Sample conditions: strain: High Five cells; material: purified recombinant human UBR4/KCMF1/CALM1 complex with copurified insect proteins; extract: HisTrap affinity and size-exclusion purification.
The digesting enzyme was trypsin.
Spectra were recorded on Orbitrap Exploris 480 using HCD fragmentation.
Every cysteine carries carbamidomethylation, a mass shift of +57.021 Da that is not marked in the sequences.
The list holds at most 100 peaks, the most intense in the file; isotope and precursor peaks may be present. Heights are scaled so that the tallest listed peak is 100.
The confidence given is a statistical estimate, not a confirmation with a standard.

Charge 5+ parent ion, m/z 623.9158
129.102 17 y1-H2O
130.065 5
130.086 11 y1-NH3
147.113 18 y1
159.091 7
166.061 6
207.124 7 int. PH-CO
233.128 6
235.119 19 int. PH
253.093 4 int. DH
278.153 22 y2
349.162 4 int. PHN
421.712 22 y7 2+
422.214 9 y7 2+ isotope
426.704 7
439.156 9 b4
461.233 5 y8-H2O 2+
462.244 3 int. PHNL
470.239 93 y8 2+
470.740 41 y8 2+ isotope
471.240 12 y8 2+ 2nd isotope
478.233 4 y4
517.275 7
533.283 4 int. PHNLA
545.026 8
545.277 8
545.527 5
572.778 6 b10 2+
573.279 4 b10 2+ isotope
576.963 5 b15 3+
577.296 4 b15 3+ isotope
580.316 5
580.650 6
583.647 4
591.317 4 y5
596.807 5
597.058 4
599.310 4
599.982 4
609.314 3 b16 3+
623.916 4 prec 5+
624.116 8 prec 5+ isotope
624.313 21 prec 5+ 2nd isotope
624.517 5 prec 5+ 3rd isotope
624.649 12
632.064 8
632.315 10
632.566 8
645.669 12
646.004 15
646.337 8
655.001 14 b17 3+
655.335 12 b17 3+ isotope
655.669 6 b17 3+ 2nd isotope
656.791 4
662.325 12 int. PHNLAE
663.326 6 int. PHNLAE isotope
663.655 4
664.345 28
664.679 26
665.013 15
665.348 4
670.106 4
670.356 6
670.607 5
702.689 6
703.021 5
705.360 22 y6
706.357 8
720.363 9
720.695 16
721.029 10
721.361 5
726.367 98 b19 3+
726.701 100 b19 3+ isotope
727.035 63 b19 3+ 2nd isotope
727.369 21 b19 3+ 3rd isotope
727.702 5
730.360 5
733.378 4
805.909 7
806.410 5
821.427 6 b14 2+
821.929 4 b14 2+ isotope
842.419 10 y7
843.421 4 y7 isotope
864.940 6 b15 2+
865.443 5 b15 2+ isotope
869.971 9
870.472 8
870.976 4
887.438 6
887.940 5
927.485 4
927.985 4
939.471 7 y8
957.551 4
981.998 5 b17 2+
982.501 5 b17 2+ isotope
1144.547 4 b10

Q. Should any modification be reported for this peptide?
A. None.

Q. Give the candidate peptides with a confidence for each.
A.
1) ADHDLRALHDLLRDSPHVDPHNLAEMK: very high

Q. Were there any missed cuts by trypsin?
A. The peptide has 2, after R6 and R13.

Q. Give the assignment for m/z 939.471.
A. Peak at m/z 939.471, assigned y8: the last 8 residues (PHNLAEMK), charge 1+.

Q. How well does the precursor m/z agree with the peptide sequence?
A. The expected m/z is 623.9156, making the error +0.3 ppm.